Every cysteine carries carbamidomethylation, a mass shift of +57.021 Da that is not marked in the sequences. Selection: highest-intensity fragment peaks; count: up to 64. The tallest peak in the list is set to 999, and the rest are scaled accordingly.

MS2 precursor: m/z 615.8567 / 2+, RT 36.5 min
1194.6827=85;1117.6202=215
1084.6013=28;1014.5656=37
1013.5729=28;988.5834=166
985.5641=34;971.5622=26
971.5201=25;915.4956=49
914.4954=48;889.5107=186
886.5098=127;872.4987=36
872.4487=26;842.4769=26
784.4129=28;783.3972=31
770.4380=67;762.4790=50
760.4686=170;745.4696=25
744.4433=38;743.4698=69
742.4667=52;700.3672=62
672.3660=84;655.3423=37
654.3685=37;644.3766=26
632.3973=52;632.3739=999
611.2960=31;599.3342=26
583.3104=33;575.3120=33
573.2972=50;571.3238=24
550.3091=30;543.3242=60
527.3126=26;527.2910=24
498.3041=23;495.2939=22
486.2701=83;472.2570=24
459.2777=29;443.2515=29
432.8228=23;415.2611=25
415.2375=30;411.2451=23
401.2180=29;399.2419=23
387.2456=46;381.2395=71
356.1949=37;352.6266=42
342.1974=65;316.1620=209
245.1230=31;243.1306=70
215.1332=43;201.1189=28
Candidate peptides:
1) IEVEKPFAVAK (very strong, 99%)
PTMs: none
Precursor mass error: -2.5 ppm
Residues whose order the peaks leave open: P6-A8
Fragment matches:
ion	m/z
y6	632.37
y10	1117.62
internal PFA	316.16
y8	889.51
y7	760.47
y9	988.58
internal PFAVA	486.27
b2	243.13
b3	342.20
b8 isotope	915.50
b8	914.50
a9	985.56
y10-H2O^2	550.31
b9	1013.57
b10	1084.60
y9-NH3	971.56
b5	599.33

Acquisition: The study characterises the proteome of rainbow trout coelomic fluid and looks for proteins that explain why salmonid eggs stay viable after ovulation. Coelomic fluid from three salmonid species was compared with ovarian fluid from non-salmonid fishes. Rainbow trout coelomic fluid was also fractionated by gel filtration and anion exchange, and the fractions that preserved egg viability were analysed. The digest was prepared with trypsin. Which instrument? timsTOF Pro.